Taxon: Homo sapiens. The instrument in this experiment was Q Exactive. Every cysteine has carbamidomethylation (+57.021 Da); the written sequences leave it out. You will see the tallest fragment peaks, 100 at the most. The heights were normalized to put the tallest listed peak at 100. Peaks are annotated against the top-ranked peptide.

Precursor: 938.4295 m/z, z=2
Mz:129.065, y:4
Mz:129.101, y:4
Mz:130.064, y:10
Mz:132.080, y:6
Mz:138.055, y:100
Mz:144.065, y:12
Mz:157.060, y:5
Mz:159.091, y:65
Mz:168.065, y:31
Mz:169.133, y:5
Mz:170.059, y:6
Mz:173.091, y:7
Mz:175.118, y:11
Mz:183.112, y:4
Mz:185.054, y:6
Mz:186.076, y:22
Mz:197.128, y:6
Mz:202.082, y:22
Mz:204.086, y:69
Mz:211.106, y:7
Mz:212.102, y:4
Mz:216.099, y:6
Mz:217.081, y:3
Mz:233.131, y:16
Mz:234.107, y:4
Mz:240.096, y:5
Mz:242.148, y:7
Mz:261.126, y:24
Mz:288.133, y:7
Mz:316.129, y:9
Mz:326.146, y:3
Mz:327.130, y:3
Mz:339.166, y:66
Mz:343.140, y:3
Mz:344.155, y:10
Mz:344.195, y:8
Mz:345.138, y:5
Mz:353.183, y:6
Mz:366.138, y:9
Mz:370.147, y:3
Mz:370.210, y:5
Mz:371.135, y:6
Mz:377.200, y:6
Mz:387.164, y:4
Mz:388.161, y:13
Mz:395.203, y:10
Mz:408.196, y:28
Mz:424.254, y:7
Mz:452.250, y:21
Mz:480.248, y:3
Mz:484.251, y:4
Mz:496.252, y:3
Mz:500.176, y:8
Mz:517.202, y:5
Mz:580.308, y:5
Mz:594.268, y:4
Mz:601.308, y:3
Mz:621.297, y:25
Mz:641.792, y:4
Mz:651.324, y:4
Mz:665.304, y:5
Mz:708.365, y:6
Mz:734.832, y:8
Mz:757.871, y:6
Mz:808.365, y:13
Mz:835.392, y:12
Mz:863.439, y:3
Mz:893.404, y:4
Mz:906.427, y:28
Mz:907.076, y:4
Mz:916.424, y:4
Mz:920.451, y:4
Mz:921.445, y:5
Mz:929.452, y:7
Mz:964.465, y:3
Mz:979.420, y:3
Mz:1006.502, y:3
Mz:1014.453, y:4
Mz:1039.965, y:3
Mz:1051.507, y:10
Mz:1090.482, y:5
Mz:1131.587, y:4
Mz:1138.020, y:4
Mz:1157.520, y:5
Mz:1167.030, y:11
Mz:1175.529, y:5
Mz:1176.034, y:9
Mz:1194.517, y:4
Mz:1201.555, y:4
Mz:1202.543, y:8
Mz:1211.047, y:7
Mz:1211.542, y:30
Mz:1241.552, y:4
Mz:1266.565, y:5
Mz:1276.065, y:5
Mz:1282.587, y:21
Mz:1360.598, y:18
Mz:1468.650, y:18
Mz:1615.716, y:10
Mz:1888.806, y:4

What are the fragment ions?
159.09 W immonium
175.12 y1
197.13 b2-CH4SO
233.13 a2
261.13 b2
344.20 b3-CH4SO
395.20 y3
408.20 b3
594.27 b4
601.31 b5-CH4SO
621.30 y5
641.79 y11^2
665.30 b5
734.83 y12^2
808.37 y13^2
863.44 y7
906.43 precursor-CH4SO^2
964.47 y8
1051.51 y9
1194.52 y10-NH3
1211.54 y10
1282.59 y11
1468.65 y12
1615.72 y13

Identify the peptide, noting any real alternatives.
M[Oxidation]LFWACSTNKPEGYR - secure, 99%

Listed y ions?
y1, y3, y5, y7, y8, y9, y10, y11, y12 and y13.

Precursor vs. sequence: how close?
Referenced to the computed m/z of 938.4295, the error is 0.0 ppm.

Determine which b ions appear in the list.
b2, b3, b4 and b5.

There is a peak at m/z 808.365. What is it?
Assignment for m/z 808.365: y13^2, i.e. the last 13 residues (FWACSTNKPEGYR), charge 2+.